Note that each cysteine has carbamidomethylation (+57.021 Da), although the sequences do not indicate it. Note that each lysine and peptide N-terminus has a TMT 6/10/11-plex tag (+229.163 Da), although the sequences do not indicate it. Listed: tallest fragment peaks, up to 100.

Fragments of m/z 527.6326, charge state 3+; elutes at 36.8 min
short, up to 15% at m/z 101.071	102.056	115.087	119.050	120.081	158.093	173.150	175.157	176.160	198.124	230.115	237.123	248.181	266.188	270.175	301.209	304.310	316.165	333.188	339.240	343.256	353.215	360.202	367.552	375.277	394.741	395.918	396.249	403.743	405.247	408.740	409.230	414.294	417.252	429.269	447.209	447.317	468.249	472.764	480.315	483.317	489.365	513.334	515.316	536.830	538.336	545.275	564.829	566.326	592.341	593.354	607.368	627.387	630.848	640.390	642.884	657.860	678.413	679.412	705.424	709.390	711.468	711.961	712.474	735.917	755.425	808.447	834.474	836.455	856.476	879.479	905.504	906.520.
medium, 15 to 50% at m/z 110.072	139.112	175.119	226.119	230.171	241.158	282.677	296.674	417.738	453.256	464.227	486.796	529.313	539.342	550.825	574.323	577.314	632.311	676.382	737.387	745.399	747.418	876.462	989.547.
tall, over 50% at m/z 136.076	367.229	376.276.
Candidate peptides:
* HPQLEAVLMGTR | confident, 99%
PTMs: only the fixed ones
Theoretical neutral mass: 1579.8707 Da
Intensity explained: 37%
Cleavages seen: 9 of 11
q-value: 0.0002
Measured neutral mass: 1579.876 Da
Stretches of unproven order: P2-Q3, G10-T11
Peak assignments: 101.071 [Q immonium]; 102.056 [E immonium]; 110.072 [H immonium]; 158.093 [y1-NH3]; 175.119 [y1]; 230.171 [tag ion]; 296.674 [b3++]; 316.165 [y3-NH3]; 333.188 [y3]; 353.215 [b4++]; 367.229 [b1]; 417.738 [b5++]; 453.256 [b6++]; 464.227 [y4]; 468.249 [int. PQLE]; 550.825 [b8-NH3++]; 577.314 [y5]; 592.341 [b3]; 676.382 [y6]; 705.424 [b4]; 747.418 [y7]; 834.474 [b5]; 876.462 [y8]; 905.504 [b6]; 989.547 [y9]

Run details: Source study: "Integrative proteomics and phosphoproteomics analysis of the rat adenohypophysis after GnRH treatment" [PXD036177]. This one is from Rattus norvegicus. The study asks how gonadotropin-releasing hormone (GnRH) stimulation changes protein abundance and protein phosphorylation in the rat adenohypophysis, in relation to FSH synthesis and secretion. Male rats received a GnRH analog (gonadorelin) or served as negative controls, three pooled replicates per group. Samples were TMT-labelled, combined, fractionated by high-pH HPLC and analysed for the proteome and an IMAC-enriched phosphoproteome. The sample was digested using trypsin. Tandem mass spectra were obtained on Q Exactive HF by means of HCD fragmentation.